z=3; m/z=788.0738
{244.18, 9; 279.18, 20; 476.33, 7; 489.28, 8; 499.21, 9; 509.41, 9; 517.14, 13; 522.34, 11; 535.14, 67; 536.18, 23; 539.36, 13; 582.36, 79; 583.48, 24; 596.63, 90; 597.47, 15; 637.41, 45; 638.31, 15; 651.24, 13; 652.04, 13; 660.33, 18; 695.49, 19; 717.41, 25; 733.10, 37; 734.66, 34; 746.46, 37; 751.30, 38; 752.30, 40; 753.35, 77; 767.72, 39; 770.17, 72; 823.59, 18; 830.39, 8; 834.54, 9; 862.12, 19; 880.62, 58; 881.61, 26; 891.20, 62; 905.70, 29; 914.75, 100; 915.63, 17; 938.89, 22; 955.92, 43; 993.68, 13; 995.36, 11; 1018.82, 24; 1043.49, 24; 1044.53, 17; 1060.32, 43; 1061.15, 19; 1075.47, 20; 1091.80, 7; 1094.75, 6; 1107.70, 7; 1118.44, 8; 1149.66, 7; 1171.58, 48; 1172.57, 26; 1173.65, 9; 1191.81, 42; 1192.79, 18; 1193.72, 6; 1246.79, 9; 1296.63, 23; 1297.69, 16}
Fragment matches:
244.18: y2
582.36: y5
695.49: y6
823.59: y7
880.62: y8
993.68: y9
1094.75: y10
1191.81: y11
596.63: y11(2+)
660.33: y12(2+)
914.75: y17(2+)
535.14: b5
830.39: b8
1043.49: b10
522.34: b10(2+)
1171.58: b11
770.17: b15(2+)
834.54: b16(2+)
891.20: b17(2+)
1060.32: b20(2+)
905.70: y17-H2O(2+)
517.14: b5-H2O
733.10: b14-H2O(2+)
536.18: b5 13C
583.48: y5 13C
881.61: y8 13C
1044.53: b10 13C
1172.57: b11 13C
1192.79: y11 13C
Sequence: (fo)-SM(ox)SGQPPTNVQPTIGQLPQLPK (0.40) / SM(ox)S(fo)GQPPTNVQPTIGQLPQLPK (0.25) / S(fo)M(ox)SGQPPTNVQPTIGQLPQLPK (0.25)
Localization is not certain.

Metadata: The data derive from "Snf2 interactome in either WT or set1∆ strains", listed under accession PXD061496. Source species: Saccharomyces cerevisiae. Conditions of this sample: material: Snf2-GFP affinity purification; extract: GFP nanobody pull-down, in-gel trypsin digest. Protease used: trypsin. Mass spectrometer used: Orbitrap Fusion. Fragment masses are of low resolution, good to about 0.5 m/z.